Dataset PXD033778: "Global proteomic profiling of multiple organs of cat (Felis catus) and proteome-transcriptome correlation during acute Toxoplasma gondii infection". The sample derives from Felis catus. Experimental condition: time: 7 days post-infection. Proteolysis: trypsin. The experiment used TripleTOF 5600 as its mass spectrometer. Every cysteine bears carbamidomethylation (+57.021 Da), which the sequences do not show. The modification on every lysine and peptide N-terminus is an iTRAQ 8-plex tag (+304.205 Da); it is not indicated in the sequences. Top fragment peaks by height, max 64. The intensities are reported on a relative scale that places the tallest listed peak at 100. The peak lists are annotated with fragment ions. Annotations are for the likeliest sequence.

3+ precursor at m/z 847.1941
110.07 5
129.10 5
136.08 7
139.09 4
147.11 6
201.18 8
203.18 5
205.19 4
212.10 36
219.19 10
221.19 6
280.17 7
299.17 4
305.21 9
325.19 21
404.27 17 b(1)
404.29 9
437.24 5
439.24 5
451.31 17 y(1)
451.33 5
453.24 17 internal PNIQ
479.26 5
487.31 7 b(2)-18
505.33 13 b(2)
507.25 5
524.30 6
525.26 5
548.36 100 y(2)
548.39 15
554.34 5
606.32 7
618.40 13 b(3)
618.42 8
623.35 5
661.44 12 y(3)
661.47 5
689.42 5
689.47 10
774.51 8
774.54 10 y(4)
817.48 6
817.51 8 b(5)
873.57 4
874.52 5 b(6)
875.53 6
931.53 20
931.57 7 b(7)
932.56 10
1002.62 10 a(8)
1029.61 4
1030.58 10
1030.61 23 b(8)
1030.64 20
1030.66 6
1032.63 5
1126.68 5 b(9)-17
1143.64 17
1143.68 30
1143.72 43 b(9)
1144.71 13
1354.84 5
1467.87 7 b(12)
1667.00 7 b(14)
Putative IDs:
* VTIAQGGVLPNIQAVLLPK (confidence 99%)
Formula: C103[13C]14H203N29[15N]2O30
Theoretical neutral mass: 2538.5723 Da
Precursor error: -4.6 ppm
Backbone bonds with an ion: 14 of 18
Precursor neutral mass: 2538.560 Da
Stretches of unproven order: A4-Q5, P10-I12, Q13-A14